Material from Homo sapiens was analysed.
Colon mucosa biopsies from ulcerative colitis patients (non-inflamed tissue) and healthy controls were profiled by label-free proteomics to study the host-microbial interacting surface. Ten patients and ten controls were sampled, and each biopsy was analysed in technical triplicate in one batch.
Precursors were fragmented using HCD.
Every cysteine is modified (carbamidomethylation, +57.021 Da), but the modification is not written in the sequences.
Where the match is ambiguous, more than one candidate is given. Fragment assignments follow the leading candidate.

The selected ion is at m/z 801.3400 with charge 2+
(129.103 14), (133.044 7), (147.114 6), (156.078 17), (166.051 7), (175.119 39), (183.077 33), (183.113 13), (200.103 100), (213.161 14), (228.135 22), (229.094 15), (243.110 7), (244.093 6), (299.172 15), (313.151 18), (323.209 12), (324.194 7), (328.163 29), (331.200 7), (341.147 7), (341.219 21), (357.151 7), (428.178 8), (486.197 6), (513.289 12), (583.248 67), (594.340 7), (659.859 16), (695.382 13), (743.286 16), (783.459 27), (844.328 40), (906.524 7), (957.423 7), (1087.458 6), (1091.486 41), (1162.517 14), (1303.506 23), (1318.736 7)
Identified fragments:
ion	m/z
immonium C(cam)	133.044
y1	156.078
b2-NH3	183.077
b2	200.103
internal QV	228.135
y2	243.110
internal EN	244.093
b3	299.172
internal PEN	341.147
y3	357.151
internal PENS	428.178
y4	486.197
y5	583.248
y6	743.286
y7	844.328
y8	957.423
y11	1303.506
Matches:
1) AQVGCEITCPENSH, 99%
PTMs: only the fixed ones
Error: +2.8 ppm
Backbone bonds with an ion: 10 of 13